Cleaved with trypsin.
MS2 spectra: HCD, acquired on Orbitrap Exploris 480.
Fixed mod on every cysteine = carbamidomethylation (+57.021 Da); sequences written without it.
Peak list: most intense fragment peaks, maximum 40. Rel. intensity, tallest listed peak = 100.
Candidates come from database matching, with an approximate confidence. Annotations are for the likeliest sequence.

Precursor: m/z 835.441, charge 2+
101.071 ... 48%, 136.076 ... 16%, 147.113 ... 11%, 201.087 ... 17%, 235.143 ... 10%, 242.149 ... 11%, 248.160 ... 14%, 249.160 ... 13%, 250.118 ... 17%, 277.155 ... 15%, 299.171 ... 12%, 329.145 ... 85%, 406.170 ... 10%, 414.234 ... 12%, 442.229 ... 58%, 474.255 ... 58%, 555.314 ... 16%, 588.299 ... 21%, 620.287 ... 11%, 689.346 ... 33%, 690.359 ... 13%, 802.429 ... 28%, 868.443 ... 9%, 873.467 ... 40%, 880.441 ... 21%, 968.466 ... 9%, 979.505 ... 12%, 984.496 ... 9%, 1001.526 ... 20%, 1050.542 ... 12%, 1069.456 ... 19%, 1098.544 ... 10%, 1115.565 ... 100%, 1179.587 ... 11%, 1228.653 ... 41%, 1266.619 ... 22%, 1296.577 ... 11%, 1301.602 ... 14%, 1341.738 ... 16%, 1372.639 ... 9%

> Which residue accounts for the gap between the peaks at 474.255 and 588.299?
The step is 114.044; asparagine (N) has residue mass 114.043 and matches it.

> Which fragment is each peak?
147.113 y1, 248.160 y2, 474.255 y4, 588.299 y5, 689.346 y6, 802.429 y7, 873.467 y8, 1001.526 y9, 1115.565 y10, 1228.653 y11, 1341.738 y12, 201.087 b2, 329.145 b3, 442.229 b4, 555.314 b5, 984.496 y9-NH3, 1098.544 y10-NH3, 414.234 a4, 242.149 int QL, 101.071 imm. Q

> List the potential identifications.
AEQLINQALTNPETK
Confidence in the match: confident
Probably co-isolated: IGQAGEFDYSGSQALK, charge 2, m/z 835.90; its peaks: 299.171 b3, 968.466 y9, 1301.602 y12, 1372.639 y13